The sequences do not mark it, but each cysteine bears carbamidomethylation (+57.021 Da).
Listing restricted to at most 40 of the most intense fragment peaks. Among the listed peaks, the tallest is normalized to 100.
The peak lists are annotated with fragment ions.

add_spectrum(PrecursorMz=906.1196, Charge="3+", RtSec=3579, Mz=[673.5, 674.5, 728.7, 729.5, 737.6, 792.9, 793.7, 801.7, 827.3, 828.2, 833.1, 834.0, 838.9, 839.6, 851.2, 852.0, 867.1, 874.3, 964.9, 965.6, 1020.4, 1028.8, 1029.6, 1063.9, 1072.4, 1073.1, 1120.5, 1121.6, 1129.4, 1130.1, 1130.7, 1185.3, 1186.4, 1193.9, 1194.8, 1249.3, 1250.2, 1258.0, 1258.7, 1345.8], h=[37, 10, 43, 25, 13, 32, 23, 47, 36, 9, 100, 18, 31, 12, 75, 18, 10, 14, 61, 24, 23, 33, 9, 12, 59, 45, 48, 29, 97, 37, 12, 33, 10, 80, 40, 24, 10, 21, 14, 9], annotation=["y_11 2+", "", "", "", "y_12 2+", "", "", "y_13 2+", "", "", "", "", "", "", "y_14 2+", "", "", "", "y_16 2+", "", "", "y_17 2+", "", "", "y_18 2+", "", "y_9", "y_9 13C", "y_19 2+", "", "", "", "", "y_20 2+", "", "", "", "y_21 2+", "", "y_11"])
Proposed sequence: TTQENSQNLVQQPKPEQETEIFK
Conf.: 0.99
Could also be: n/a
Molecular formula: C116H186N32O43 | Theoretical neutral mass: 2715.3352 Da | Intensity explained: 47% | Backbone bonds with an ion: 11 of 22 | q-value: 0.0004 | Protein: P95 outer membrane protein (P95, Q601C2) | Residues: 888-910 | Taxon: Mesomycoplasma hyopneumoniae | Observed mass: 2715.337 Da

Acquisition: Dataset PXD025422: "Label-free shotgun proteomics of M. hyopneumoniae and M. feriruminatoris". Species in the dataset: Mesomycoplasma hyopneumoniae 232 and Mycoplasma feriruminatoris. Sample details: strain: 232; material: cells; medium: Hayflick medium without glucose with 0.5% sodium pyruvate; time: 48 h growth. enzyme=trypsin. The mass spectrometer used was LTQ Orbitrap Velos, with CID as the fragmentation method. Fragment m/z values are accurate only to about 0.5.